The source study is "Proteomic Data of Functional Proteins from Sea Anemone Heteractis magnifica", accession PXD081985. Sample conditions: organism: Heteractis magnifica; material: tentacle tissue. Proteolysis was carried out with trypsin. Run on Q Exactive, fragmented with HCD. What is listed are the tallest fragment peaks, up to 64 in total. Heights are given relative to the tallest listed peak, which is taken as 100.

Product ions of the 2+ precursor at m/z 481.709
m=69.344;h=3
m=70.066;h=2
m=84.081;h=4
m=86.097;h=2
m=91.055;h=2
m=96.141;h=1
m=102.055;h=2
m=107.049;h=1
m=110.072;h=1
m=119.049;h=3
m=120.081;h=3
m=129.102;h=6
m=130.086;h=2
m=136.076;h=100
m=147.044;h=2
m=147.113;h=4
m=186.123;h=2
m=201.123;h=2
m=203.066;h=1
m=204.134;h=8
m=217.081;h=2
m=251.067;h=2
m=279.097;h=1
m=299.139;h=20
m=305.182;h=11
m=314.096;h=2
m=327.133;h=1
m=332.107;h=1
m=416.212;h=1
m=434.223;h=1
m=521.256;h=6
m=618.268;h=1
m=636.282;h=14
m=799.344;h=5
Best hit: YYDSETGK, very high
Theoretical neutral mass: 961.4029 Da
Intensity explained: 90%
Measured neutral mass: 961.403 Da
Termini: one end was not made by the enzyme
Stretches of unproven order: none
Identified fragments: Imm-Y (136.076), a2 (299.139), y6 (636.282), y3 (305.182), y2 (204.134), y5 (521.256), y1-H2O (129.102), y7 (799.344), y1 (147.113), Imm-K-NH3 (84.081), Imm-E (102.055), y1-NH3 (130.086), y2-H2O (186.123), internal DSE-H2O (314.096), internal SE (217.081), internal DS (203.066), y4 (434.223), y6-H2O (618.268), internal DSE (332.107), y4-H2O (416.212), b2 (327.133), internal YD (279.097)